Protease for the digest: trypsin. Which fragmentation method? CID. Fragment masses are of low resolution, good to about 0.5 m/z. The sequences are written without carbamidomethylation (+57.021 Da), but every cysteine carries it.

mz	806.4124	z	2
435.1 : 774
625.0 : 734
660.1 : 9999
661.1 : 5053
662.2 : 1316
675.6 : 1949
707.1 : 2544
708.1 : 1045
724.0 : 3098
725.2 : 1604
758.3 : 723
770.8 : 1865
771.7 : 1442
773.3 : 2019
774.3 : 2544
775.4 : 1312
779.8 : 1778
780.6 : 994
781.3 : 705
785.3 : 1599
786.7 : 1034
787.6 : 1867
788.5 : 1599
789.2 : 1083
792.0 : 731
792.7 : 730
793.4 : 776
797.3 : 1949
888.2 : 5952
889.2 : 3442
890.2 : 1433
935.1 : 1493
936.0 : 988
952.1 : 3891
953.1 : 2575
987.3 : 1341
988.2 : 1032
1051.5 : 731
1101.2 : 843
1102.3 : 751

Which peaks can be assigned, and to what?
y3 (435.1), y5 (660.1), y6 (773.3), y7 (888.2), y8 (987.3), y9 (1101.2), b5 (625.0), b6 (724.0), b8 (952.1), b6-NH3 (707.1), b8-NH3 (935.1), prec-H2O++ (797.3), y5 isotope (661.1), b6-NH3 isotope (708.1), b6 isotope (725.2), y7 isotope (889.2), b8-NH3 isotope (936.0), b8 isotope (953.1), y8 isotope (988.2)

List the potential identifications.
  FDFTNVDLPQFLR [0.99]

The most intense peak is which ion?
mz=660.1; ion=y5; description=the last 5 residues (PQFLR), charge 1+